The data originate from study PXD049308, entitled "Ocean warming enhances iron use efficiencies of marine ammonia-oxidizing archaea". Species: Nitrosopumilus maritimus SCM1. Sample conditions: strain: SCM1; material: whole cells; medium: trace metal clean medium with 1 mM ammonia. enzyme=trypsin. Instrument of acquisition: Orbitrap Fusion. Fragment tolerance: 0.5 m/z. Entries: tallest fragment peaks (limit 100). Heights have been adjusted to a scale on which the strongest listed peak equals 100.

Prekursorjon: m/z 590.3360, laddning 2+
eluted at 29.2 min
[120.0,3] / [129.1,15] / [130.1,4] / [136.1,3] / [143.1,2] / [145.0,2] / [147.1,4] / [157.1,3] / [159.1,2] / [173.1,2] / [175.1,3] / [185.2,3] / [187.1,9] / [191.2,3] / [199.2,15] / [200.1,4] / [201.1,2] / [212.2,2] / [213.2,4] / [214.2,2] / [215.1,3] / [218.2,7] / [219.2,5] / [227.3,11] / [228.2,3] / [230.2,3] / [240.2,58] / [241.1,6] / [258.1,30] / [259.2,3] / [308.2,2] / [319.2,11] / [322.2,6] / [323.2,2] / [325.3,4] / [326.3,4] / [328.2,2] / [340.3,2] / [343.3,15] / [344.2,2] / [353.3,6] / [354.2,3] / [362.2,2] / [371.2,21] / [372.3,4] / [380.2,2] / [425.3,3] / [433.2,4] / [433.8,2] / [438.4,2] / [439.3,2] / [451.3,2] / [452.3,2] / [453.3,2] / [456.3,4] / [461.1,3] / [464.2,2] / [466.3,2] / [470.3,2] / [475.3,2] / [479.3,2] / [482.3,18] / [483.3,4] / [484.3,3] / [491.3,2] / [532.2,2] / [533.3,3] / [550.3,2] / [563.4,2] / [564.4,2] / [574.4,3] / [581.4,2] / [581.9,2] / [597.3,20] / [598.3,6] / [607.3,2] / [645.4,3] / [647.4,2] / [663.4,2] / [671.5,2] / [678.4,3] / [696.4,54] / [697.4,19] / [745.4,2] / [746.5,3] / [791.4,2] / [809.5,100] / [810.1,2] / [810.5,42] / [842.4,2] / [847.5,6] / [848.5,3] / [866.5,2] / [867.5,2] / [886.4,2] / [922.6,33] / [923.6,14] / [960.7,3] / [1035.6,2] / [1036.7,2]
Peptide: GSLILVDYTAK, probability 0.99
Modifications: none
Elemental formula: C54H90N12O17
Bonds covered: 9 of 10
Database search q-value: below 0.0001
Protein match: Peptidyl-prolyl cis-trans isomerase (Nmar_1730, A9A2U9)
Position in protein: 6-16
Protein's organism: Nitrosopumilus maritimus
Stretches of unproven order: G1-S2
Matched peaks:
mz,ion
129.1,y1-18
136.1,imm(Y)
147.1,y1
218.2,y2
230.2,a3
240.2,b3-18
258.1,b3
319.2,y3
343.3,a4
353.3,b4-18
371.2,b4
372.3,b4 isotope
456.3,a5
466.3,b5-18
482.3,y4
483.3,y4 isotope
597.3,y5
598.3,y5 isotope
678.4,y6-18
696.4,y6
697.4,y6 isotope
791.4,y7-18
809.5,y7
922.6,y8
923.6,y8 isotope
1035.6,y9
1036.7,y9 isotope